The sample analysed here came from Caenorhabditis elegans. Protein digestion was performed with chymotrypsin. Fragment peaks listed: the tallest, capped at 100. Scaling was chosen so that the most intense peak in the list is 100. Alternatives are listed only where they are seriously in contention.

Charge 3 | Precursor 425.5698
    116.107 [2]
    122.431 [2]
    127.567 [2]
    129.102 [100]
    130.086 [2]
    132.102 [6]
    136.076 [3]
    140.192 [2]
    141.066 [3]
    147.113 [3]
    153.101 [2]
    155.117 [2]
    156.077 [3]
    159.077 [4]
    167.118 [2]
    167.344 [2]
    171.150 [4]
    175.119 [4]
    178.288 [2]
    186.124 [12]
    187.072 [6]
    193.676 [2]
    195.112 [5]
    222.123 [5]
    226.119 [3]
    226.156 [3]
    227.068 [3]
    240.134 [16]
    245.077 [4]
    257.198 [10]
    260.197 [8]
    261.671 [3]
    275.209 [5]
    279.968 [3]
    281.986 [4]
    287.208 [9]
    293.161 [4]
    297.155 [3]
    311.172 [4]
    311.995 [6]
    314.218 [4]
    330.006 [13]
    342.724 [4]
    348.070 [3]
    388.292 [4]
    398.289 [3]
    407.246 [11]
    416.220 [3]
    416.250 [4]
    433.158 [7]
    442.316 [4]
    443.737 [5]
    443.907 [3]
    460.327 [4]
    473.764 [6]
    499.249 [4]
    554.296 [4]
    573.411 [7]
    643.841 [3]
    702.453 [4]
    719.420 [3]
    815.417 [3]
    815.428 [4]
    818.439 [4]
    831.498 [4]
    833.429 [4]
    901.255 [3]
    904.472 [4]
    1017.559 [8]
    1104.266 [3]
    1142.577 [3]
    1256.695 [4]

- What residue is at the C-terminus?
  It is leucine or isoleucine (L/I).

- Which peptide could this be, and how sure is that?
  EKADEEGKKKL 99%

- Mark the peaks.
  132.102: y1, 240.134: b2-H2O, 260.197: y2, 287.208: y5²⁺, 311.172: b3-H2O, 314.218: int(GKK), 342.724: y6-H2O²⁺, 388.292: y3, 407.246: y7-H2O²⁺, 416.250: y7²⁺, 442.316: int(GKKK), 473.764: y8²⁺, 499.249: b9-H2O²⁺, 573.411: y5, 702.453: y6, 831.498: y7, 1017.559: y9

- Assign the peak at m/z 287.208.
  The ion observed at m/z 287.208 is y5²⁺. It represents the last 5 residues (GKKKL), charge 2+.

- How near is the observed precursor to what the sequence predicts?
  The error is -0.2 ppm, given a calculated m/z of 425.5699.

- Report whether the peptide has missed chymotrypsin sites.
  Missed sites: 0.

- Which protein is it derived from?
  Serine/threonine-protein phosphatase Pgam5, mitochondrial (pgam-5, Q09422), residues 75 to 85.